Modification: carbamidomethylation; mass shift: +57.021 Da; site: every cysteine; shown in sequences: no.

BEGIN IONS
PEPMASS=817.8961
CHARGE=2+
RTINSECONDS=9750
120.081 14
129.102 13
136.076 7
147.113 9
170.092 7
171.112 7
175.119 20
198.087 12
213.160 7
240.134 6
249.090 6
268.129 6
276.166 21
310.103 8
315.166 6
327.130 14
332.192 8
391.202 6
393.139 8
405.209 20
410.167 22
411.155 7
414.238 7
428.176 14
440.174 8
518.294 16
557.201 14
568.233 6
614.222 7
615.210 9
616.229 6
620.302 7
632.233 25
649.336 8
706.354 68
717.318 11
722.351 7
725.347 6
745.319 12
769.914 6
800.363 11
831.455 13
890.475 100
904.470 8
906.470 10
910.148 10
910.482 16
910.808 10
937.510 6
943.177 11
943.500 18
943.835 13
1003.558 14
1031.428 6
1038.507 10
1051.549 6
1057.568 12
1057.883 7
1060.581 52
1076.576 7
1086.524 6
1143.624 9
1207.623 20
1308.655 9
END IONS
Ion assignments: {"y1 +R": 175.119, "y2 +T": 276.166, "y3 +E": 405.209, "y4 +I": 518.294, "y5 +M": 649.336, "y6 +G": 706.354, "y8 +AL": 890.475, "y9 +I": 1003.558, "y10 +G": 1060.581, "b6": 632.233, "b7 +I": 745.319, "b5-H2O": 557.201, "b6-H2O": 614.222, "b6-NH3": 615.210, "a7": 717.318, "GI internal": 171.112}
Putative peptide: ANET(fo)MGIALGMIETR
Reliability: tentative, 40%
Could also be: (fo)-ANETMGIALGMIETR [doubtful, 35%]; another sequence or form [doubtful, 25%]
Observed mass: 1633.778 Da

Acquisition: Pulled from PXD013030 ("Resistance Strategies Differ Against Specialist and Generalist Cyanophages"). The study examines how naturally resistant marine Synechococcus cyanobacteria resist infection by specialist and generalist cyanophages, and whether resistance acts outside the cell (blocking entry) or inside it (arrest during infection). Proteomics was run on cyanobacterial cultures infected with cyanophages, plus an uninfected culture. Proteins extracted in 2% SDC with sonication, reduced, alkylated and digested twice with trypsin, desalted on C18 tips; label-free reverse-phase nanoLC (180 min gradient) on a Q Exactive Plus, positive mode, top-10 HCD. The sample: organism: Synechococcus; treatment: uninfected. Cleaved with trypsin. Fragmentation | HCD.